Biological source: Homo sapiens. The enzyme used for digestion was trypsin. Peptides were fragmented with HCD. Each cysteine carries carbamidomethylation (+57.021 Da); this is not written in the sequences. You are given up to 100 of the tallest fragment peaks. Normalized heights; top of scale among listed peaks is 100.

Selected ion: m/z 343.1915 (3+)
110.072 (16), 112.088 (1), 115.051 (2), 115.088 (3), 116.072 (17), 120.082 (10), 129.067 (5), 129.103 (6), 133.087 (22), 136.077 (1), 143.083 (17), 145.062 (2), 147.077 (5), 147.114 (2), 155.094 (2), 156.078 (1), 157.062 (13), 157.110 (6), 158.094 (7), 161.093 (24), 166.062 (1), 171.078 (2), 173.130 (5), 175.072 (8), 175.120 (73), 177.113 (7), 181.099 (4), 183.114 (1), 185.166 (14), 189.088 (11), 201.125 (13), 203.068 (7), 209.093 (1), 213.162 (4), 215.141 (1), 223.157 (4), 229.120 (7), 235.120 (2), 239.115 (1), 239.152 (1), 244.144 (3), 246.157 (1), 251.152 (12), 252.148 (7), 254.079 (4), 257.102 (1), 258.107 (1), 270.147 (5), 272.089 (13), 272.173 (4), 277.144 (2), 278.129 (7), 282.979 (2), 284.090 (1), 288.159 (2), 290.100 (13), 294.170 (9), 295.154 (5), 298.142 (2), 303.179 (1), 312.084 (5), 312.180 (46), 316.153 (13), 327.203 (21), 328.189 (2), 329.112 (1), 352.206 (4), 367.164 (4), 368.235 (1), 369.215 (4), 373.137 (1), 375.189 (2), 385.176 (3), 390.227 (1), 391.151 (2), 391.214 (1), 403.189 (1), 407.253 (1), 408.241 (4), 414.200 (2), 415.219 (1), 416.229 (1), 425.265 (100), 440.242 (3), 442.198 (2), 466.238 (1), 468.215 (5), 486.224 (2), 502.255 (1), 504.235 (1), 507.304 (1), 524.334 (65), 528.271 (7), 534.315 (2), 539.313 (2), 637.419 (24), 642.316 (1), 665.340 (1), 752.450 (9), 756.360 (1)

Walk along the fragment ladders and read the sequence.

The neutral mass is 1026.553 Da for the 3+ precursor at m/z 343.1915.

Start at 19.018 (water plus a proton) and follow the y series from the C-terminus:
y1 175.120: +156.102 = R
y2 312.180: +137.060 = H
y3 425.265: +113.085 = L/I
y4 524.334: +99.069 = V
y5 637.419: +113.085 = L/I
y6 752.450: +115.031 = a mass that would fit D
Last y -> MH+ (whole peptide): 275.11 = possibly F + Q, or M(+15.99) + Q

Series: b; read from: N-terminus; start: a proton (1.007):
b2 189.088: +188.081 = possibly G + M, or S + T
b4 391.151: +202.063 = possibly A + M, or D + S
b5 504.235: +113.084 = L/I

The complement of y 752.450 lies 87.03 from b 189.088: S

Partial sequence: (188.081 Da)S(115.031 Da)LVLHR. L stands for leucine or isoleucine, which have the same mass.

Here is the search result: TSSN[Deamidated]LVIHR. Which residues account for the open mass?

188.081: TS, 188.080 by calculation
115.031: N[Deamidated], 115.027 by calculation
Total: 1026.546 Da calculated, 1026.553 Da from the precursor.

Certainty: confident
Assignments: 175.12 (y1 +R) | 312.18 (y2 +H) | 425.27 (y3 +I) | 524.33 (y4 +V) | 637.42 (y5 +L) | 752.45 (y6 +N[Deamidated]) | 189.09 (b2 +TS) | 391.15 (b4 +SN[Deamidated]) | 504.24 (b5 +L) | 157.11 (y1-H2O) | 158.09 (y1-NH3) | 294.17 (y2-H2O) | 295.15 (y2-NH3) | 407.25 (y3-H2O) | 408.24 (y3-NH3) | 507.30 (y4-NH3) | 171.08 (b2-H2O) | 258.11 (b3-H2O) | 373.14 (b4-H2O) | 486.22 (b5-H2O) | 161.09 (a2) | 147.08 (internal SS-CO) | 157.06 (internal SS-H2O) | 175.07 (internal SS) | 185.17 (internal LV-CO) | 201.13 (internal N[Deamidated]L-CO) | 203.07 (internal SN[Deamidated]) | 213.16 (internal LV) | 223.16 (internal IH-CO) | 229.12 (internal N[Deamidated]L) | 251.15 (internal IH) | 272.09 (internal SSN[Deamidated]-H2O) | 290.10 (internal SSN[Deamidated]) | 298.14 (internal SN[Deamidated]L-H2O) | 316.15 (internal SN[Deamidated]L) | 328.19 (internal N[Deamidated]LV) | 415.22 (internal SN[Deamidated]LV) | 110.07 (imm H) | 112.09 (imm R-NH3)